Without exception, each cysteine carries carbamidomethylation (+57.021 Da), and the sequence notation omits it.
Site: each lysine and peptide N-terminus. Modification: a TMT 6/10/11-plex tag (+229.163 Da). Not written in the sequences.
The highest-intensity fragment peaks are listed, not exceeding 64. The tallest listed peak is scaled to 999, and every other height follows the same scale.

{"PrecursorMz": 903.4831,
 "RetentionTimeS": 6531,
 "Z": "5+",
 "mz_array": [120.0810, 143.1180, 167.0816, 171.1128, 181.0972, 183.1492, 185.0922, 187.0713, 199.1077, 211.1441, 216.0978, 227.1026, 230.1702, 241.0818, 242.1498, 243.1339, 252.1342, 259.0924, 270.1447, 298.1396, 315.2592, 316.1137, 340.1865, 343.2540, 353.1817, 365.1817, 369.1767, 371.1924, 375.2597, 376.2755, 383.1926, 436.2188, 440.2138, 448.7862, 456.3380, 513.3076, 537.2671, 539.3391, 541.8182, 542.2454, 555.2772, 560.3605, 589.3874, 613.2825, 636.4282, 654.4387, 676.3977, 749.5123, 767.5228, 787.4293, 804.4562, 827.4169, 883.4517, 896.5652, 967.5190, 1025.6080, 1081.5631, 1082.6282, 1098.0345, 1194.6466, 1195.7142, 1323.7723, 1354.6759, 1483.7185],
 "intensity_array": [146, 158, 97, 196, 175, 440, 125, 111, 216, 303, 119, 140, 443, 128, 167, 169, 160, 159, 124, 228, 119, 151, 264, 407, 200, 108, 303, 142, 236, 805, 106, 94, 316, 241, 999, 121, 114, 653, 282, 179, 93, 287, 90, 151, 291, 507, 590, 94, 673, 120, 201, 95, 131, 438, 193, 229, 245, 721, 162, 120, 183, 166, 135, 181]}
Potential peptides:
- IIPTLEEGLQLPSPTATSQLPLESDAVECLNYQHYK [good]
PTMs: only the fixed ones; Chemical formula: C196[13C]8H324N46[15N]2O64S; Calculated monoisotopic mass: 4512.3504 Da; Precursor mass error: +6.4 ppm; Share of listed intensity explained: 81%; Backbone bonds with an ion: 20 of 35; Organism: Mus musculus; Measured neutral mass: 4512.379 Da
Fragment annotation: 143.1180: internal GL-CO | 167.0816: internal PS-H2O | 171.1128: internal GL | 181.0972: internal PT-H2O | 183.1492: internal IP-CO | 185.0922: internal PS | 187.0713: internal EG | 199.1077: internal PT | 211.1441: internal IP | 216.0978: internal SQ | 230.1702: cleaved tag | 241.0818: internal EE-H2O | 242.1498: internal LQ | 243.1339: internal LE | 252.1342: internal PTA-H2O | 259.0924: internal EE | 270.1447: internal PTA | 315.2592: a1 | 316.1137: internal EEG | 340.1865: internal PLE | 343.2540: b1 | 371.1924: internal PTAT | 376.2755: y1 | 383.1926: internal PSPT | 456.3380: b2 | 539.3391: y2 | 542.2454: internal PLESD | 555.2772: internal PSPTAT | 613.2825: internal PLESDA | 636.4282: b4-H2O | 654.4387: b4 | 676.3977: y3 | 749.5123: b5-H2O | 767.5228: b5 | 787.4293: y4-NH3 | 804.4562: y4 | 827.4169: y11++ | 896.5652: b6 | 967.5190: y5 | 1025.6080: b7 | 1081.5631: y6 | 1082.6282: b8 | 1098.0345: y16++ | 1194.6466: y7 | 1195.7142: b9 | 1323.7723: b10 | 1354.6759: y8 | 1483.7185: y9

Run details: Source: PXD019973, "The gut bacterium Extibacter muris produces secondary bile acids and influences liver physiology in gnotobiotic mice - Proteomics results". Sampled organism(s): Mus musculus. Mice were colonized from birth with the minimal microbiota Oligo-MM with or without Extibacter muris and fed a low-fat or high-fat diet for eight weeks. Liver proteomes were measured by TMT-labelled untargeted proteomics to assess the effect of E. muris colonization. Liver lysed in urea/CHAPS buffer, desalted, TMT-10-plex labelled; nano-UPLC (C18, 150 min gradient) on Q Exactive HF; search against mouse UniProt in ProteomeDiscoverer 2.2. Conditions of this sample: material: liver. The peptides result from digestion with trypsin. Data acquired on Q Exactive HF.